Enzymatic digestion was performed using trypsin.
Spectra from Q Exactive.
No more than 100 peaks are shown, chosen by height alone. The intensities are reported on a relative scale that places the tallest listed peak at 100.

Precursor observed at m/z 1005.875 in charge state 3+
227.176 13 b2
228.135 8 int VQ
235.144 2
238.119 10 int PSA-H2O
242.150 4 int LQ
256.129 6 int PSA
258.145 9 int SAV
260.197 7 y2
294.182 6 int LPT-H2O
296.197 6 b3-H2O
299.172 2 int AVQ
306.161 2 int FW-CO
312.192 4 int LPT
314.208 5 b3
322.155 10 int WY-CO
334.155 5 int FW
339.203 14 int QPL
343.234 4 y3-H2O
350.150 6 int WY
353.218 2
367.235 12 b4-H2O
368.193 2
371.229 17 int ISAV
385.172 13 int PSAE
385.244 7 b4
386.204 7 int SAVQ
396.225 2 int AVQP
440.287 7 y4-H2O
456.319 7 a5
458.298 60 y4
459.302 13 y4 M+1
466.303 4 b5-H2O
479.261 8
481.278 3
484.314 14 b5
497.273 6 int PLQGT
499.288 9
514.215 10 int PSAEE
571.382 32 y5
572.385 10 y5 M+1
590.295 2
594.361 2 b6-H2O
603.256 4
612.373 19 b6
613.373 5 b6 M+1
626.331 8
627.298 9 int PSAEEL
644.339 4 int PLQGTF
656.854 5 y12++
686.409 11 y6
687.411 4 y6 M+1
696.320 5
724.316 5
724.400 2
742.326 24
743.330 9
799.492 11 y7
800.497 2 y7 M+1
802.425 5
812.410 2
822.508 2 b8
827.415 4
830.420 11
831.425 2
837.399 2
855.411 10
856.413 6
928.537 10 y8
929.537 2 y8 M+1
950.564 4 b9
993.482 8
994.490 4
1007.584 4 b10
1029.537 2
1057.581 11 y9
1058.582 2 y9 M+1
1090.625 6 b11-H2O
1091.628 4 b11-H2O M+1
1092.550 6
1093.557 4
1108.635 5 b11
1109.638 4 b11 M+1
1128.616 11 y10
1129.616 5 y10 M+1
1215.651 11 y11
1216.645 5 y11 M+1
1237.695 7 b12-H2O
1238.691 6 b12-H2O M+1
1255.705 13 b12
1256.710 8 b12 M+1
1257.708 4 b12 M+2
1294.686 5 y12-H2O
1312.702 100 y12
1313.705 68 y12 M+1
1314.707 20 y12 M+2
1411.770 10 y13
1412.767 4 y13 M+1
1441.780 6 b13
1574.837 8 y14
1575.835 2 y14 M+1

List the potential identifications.
LISAVQPLQGTFWYVPSAEELDLPTLK (prob. 0.99)

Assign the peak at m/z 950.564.
The m/z 950.564 peak is b9, meaning the first 9 residues (LISAVQPLQ), charge 1+.

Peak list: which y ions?
y2, y4, y5, y6, y7, y8, y9, y10, y11, y12, y13 and y14.